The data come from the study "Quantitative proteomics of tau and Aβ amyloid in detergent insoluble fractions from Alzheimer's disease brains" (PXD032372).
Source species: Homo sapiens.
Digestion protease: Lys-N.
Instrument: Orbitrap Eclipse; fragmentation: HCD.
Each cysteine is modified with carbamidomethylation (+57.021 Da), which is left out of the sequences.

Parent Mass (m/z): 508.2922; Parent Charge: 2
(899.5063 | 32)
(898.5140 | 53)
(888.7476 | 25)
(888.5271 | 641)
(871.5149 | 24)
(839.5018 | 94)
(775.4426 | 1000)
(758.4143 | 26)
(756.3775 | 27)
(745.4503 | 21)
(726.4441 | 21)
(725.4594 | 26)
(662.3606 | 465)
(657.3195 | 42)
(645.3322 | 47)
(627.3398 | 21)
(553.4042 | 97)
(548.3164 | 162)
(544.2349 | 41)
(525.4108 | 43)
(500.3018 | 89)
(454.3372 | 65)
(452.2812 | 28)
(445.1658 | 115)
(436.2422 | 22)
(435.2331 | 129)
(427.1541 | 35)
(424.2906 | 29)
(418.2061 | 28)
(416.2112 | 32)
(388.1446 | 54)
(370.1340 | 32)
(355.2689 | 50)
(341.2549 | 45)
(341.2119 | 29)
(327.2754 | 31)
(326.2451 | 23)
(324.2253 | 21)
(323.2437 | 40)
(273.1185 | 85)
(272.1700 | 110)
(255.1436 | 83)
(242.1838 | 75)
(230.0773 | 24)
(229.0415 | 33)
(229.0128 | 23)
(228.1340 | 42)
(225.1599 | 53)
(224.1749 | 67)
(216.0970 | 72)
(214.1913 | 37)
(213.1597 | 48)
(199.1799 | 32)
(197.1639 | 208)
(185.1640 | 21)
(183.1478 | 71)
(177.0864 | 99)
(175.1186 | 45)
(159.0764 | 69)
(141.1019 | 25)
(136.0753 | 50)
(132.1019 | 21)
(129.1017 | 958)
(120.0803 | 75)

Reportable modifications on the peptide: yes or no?
No, there is none to report.

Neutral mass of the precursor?
1014.570 Da, obtained as 2 × (m/z − 1.00728).

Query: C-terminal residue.
That is glycine (G).

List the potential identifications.
KLVLVGDGGTG, probability 0.99

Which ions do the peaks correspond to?
159.0764 [y2-H2O]; 177.0864 [y2]; 214.1913 [a2]; 216.0970 [y3-H2O]; 224.1749 [b2-H2O]; 225.1599 [b2-NH3]; 242.1838 [b2]; 273.1185 [y4-H2O]; 323.2437 [b3-H2O]; 324.2253 [b3-NH3]; 341.2549 [b3]; 388.1446 [y5-H2O]; 445.1658 [y6-H2O]; 454.3372 [b4]; 525.4108 [a5]; 544.2349 [y7-H2O]; 553.4042 [b5]; 657.3195 [y8-H2O]; 725.4594 [b7]; 756.3775 [y9-H2O]; 839.5018 [b9]
Apparently also in the isolation window: KLLNLYPR/2 at m/z 508.81, with 175.1186 [y1]; 272.1700 [y2]; 355.2689 [b3]; 435.2331 [y3]; 548.3164 [y4]; 662.3606 [y5]; 775.4426 [y6]; 888.5271 [y7]